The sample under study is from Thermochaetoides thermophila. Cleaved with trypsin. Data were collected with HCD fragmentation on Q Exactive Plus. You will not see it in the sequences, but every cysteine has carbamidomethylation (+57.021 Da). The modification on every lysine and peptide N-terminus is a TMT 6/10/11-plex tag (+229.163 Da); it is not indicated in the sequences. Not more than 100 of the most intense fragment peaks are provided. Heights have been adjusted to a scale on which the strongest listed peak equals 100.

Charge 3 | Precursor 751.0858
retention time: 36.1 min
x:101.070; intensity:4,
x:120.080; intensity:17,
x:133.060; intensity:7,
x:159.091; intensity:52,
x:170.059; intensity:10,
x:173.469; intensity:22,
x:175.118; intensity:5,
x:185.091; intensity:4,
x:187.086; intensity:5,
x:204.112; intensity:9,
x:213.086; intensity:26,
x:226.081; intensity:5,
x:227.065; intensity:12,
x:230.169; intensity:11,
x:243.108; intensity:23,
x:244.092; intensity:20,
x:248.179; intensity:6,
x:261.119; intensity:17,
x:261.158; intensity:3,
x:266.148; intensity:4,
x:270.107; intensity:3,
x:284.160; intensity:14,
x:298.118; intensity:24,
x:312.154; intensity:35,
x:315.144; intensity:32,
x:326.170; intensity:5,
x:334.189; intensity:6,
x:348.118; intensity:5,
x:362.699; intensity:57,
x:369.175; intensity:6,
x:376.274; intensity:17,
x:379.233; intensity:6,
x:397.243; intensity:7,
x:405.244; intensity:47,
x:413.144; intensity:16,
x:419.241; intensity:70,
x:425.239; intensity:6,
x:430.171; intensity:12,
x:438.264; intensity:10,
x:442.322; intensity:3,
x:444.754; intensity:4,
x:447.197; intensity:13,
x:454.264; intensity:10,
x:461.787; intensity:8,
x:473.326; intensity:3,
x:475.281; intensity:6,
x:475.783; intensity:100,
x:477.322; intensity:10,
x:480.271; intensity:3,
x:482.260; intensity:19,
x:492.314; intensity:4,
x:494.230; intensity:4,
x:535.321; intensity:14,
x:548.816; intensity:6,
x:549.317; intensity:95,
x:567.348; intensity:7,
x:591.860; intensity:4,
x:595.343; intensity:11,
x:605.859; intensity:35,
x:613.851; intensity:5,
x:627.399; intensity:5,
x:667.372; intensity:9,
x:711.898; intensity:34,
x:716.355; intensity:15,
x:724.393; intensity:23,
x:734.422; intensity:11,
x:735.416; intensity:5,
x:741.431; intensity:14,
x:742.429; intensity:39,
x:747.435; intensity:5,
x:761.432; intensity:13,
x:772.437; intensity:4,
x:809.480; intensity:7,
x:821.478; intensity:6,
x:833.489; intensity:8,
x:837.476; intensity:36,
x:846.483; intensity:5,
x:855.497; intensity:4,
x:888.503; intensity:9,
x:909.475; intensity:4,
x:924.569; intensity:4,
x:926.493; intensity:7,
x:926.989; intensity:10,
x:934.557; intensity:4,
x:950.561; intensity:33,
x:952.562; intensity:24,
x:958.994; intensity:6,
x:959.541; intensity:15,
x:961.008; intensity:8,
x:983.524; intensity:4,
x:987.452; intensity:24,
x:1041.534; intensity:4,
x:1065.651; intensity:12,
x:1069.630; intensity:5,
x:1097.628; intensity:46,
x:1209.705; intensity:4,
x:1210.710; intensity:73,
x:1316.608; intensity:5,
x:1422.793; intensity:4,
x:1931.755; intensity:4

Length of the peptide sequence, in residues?
It has 19 residues.

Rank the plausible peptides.
AHTGAGILFLPDVIGIWQN
Estimated confidence: 99%

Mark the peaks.
y1 +N	133.060
y2 +Q	261.119
y3 +W	447.197
y9	1041.534
b2 +AH	438.264
b5 +TGA	667.372
b5 2+	334.189
b6 +G	724.393
b6 2+	362.699
b7 +I	837.476
b7 2+	419.241
b8 +L	950.561
b8 2+	475.783
b9 +F	1097.628
b9 2+	549.317
b10 +L	1210.710
b10 2+	605.859
b12 +PD	1422.793
b12 2+	711.898
b13 2+ +V	761.432
b15 2+ +IG	846.483
y2-H2O	243.108
y2-NH3	244.092
y3-NH3	430.171
a7	809.480
a9	1069.630
int PD-CO	185.091
int PD	213.086
int LF	261.158
int PDV	312.154
int WQ	315.144
int LPD	326.170
int LPDV	425.239
int PDVIG	482.260
int PDVIGI	595.343
imm. Q	101.070
imm. F	120.080
imm. W	159.091
tag ion	230.169

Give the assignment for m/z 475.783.
The ion b8 2+ gives the peak at m/z 475.783; it corresponds to the first 8 residues (AHTGAGIL), charge 2+.

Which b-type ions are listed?
b2, b5, b6, b7, b8, b9, b10, b12, b13 and b15.

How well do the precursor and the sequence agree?
Computed m/z 751.0861, giving -0.4 ppm error.